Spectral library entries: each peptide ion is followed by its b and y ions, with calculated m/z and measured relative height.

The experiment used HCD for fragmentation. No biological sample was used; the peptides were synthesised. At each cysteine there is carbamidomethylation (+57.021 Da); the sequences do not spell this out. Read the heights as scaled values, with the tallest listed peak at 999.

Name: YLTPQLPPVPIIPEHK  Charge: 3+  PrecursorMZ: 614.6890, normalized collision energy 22
417.248;999 "y7²⁺"
732.932;547 "y13²⁺"
833.488;484 "y7"
563.835;281 "y10²⁺"
277.155;261 "b2"
378.202;258 "b3"
716.398;207 "b6"
783.456;199 "y14²⁺"
1009.572;172 "b9"
510.267;155 "y4"
623.351;74 "y5"
813.451;68 "b7"
1126.662;65 "y10"
736.435;40 "y6"
603.314;28 "b5"
620.377;27 "y11²⁺"
1029.609;26 "y9"
284.172;23 "y2"
932.556;11 "y8"
147.113;10 "y1"
839.998;9 "y15²⁺"
312.179;9 "y5²⁺"
684.406;9 "y12²⁺"
1219.708;9 "b11"
1239.746;9 "y11"
910.503;8 "b8"
255.637;7 "y4²⁺"
515.308;7 "y9²⁺"
475.255;3 "b4"
466.782;2 "y8²⁺"

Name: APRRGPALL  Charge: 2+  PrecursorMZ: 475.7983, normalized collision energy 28
410.251;999 "b8²⁺"
245.186;463 "y2"
353.709;430 "b7²⁺"
132.102;361 "y1"
391.753;249 "y7²⁺"
481.299;249 "b4"
440.280;232 "y8²⁺"
538.321;180 "b5"
413.276;170 "y4"
626.398;162 "y6"
470.297;139 "y5"
269.664;100 "b5²⁺"
169.097;72 "b2"

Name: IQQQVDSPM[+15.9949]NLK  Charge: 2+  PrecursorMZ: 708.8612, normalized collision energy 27
242.150;999 "b2"
820.387;974 "y7"
1175.573;588 "y10"
919.455;577 "y8"
705.360;519 "y6"
618.328;482 "y5"
1047.514;417 "y9"
370.208;362 "b3"
588.290;270 "y10²⁺"
498.267;236 "b4"
597.336;183 "b5"
652.319;125 "y11²⁺"
147.113;116 "y1"
374.240;83 "y3"
712.362;63 "b6"
260.197;61 "y2"
353.184;49 "y6²⁺"
799.394;43 "b7"
460.231;31 "y8²⁺"
1270.610;29 "b11"
521.275;24 "y4"
524.261;14 "y9²⁺"
1043.483;12 "b9"
1303.631;6 "y11"

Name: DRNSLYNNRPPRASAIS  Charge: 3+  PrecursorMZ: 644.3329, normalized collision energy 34
798.447;999 "y8"
567.276;775 "b9²⁺"
830.432;716 "y15²⁺"
586.294;522 "b5"
773.410;401 "y14²⁺"
673.352;347 "y12²⁺"
106.050;276 "y1"
729.894;229 "y13²⁺"
272.135;225 "b2"
749.358;205 "b6"
219.134;187 "y2"
473.210;152 "b4"
863.401;129 "b7"
591.821;126 "y11²⁺"
701.394;110 "y7"
534.799;99 "y10²⁺"
399.727;91 "y8²⁺"
821.414;85 "b14²⁺"
386.178;78 "b3"
856.932;63 "b15²⁺"
604.341;60 "y6"
977.444;59 "b8"
777.898;53 "b13²⁺"
477.778;52 "y9²⁺"
293.651;29 "b5²⁺"

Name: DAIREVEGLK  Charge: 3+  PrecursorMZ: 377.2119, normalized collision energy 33
147.113;999 "y1"
472.282;593 "y8²⁺"
317.218;274 "y3"
684.367;238 "b6"
415.740;224 "y7²⁺"
187.071;216 "b2"
260.197;191 "y2"
446.261;188 "y4"
507.801;144 "y9²⁺"
585.299;123 "b5"
545.329;42 "y5"
456.257;42 "b4"
300.155;40 "b3"

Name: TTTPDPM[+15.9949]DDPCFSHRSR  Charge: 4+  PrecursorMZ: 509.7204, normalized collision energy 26
507.550;999 "y12³⁺"
523.751;891 "y8²⁺"
638.778;301 "y10²⁺"
611.926;258 "y15³⁺"
578.244;170 "y14³⁺"
760.822;108 "y12²⁺"
516.230;107 "b5"
581.265;106 "y9²⁺"
203.103;101 "b2"
349.503;99 "y8³⁺"
712.296;77 "y11²⁺"
304.150;37 "b3"
475.225;31 "y7²⁺"
613.283;31 "b6"
545.893;21 "y13³⁺"
818.336;18 "y13²⁺"
866.862;17 "y14²⁺"
395.209;15 "y6²⁺"
387.845;7 "y9³⁺"
317.152;5 "y7³⁺"

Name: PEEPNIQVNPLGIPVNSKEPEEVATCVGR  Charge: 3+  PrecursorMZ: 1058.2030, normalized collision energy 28
886.436;999 "y16²⁺"
1117.531;563 "y10"
1077.066;480 "b20²⁺"
1076.557;460 "y20²⁺"
356.145;405 "b3"
1303.684;362 "y24²⁺"
1409.232;344 "y26²⁺"
971.489;291 "y18²⁺"
1247.142;258 "y23²⁺"
907.452;245 "b8"
227.103;232 "b2"
1133.578;228 "y21²⁺"
1021.495;226 "b9"
680.325;225 "b6"
1401.737;220 "b13"
1183.113;217 "y22²⁺"
1118.548;183 "b10"
663.324;147 "y6"
1246.573;137 "y11"
567.241;116 "b5"
175.119;112 "y1"
1231.632;111 "b11"
1028.539;111 "b19²⁺"
1288.653;106 "b12"
808.384;98 "b7"
1028.031;77 "y19²⁺"
232.140;55 "y2"

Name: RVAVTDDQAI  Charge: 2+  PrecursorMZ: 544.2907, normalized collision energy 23
478.743;999 "b9²⁺"
885.442;845 "b8"
443.225;754 "b8²⁺"
956.480;540 "b9"
203.139;385 "y2"
426.282;329 "b4"
132.102;252 "y1"
379.196;190 "b7²⁺"
757.384;173 "b7"
642.357;142 "b6"
527.330;140 "b5"
662.299;59 "y6"
327.214;57 "b3"
331.198;21 "y3"
256.177;20 "b2"
561.251;14 "y5"
761.368;13 "y7"
446.225;13 "y4"
321.682;10 "b6²⁺"
264.169;5 "b5²⁺"

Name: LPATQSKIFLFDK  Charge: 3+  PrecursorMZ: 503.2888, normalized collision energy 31
697.888;999 "y12²⁺"
147.113;759 "y1"
649.361;564 "y11²⁺"
613.843;428 "y10²⁺"
669.361;413 "y5"
522.292;276 "y4"
211.144;268 "b2"
409.208;262 "y3"
262.140;229 "y2"
997.572;189 "y8"
782.445;161 "y6"
363.711;140 "b7²⁺"
282.181;96 "b3"
511.287;87 "b5"

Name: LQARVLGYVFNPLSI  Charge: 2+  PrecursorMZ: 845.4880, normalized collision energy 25
1261.705;999 "b11"
429.271;731 "y4"
631.356;491 "b11²⁺"
1147.662;350 "b10"
1000.594;341 "b9"
679.883;333 "b12²⁺"
901.525;252 "b8"
574.335;132 "b10²⁺"
779.941;129 "b14²⁺"
543.314;125 "y5"
681.441;120 "b6"
736.425;92 "b13²⁺"
500.801;88 "b9²⁺"
219.134;88 "y2"
789.451;66 "y7"
738.462;55 "b7"
690.382;50 "y6"
1471.842;45 "b13"
568.357;44 "b5"
242.150;41 "b2"
132.102;31 "y1"
469.288;29 "b4"
451.266;24 "b8²⁺"
1009.535;20 "y9"
332.218;20 "y3"

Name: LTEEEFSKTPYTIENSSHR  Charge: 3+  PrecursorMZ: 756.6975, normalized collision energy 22
729.327;999 "y6"
1027.477;726 "y17²⁺"
833.913;634 "y14²⁺"
602.291;621 "y10²⁺"
215.139;608 "b2"
600.285;582 "y5"
962.955;535 "y16²⁺"
760.379;453 "y13²⁺"
1106.522;428 "y9"
898.434;423 "y15²⁺"
175.119;390 "y1"
834.904;341 "b14²⁺"
943.459;327 "y8"
842.411;310 "y7"
1078.000;300 "y18²⁺"
472.233;269 "y8²⁺"
964.462;209 "b8"
421.709;208 "y7²⁺"
486.242;196 "y4"

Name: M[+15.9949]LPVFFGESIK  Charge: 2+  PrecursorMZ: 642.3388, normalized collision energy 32
1023.551;999 "y9"
827.430;417 "y7"
512.279;214 "y9²⁺"
261.127;204 "b2"
680.361;161 "y6"
533.293;135 "y5"
926.498;104 "y8"
347.229;57 "y3"
147.113;35 "y1"
476.271;27 "y4"
358.180;22 "b3"
1136.635;19 "y10"
260.197;16 "y2"
457.248;11 "b4"
267.150;10 "y5²⁺"
568.821;6 "y10²⁺"
604.316;6 "b5"

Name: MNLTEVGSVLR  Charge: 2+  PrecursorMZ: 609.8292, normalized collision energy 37
246.091;999 "b2"
860.484;958 "y8"
759.436;719 "y7"
531.325;644 "y5"
630.393;615 "y6"
973.568;445 "y9"
175.119;248 "y1"
1087.611;139 "y10"
359.175;124 "b3"
474.303;94 "y4"
288.203;69 "y2"
387.271;27 "y3"
460.222;24 "b4"
589.265;13 "b5"

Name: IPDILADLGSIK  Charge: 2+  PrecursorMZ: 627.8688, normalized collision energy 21
571.327;999 "y11²⁺"
816.483;158 "y8"
703.398;141 "y7"
439.255;124 "b4"
1044.594;106 "y10"
326.171;85 "b3"
517.334;76 "y5"
552.339;67 "b5"
211.144;65 "b2"
1141.646;64 "y11"
738.403;60 "b7"
632.361;52 "y6"
929.567;36 "y9"
623.376;30 "b6"
147.113;19 "y1"
404.250;17 "y4"
347.229;15 "y3"
522.800;10 "y10²⁺"
851.487;9 "b8"
908.509;7 "b9"
260.197;7 "y2"
995.541;5 "b10"
408.745;4 "y8²⁺"
1108.625;4 "b11"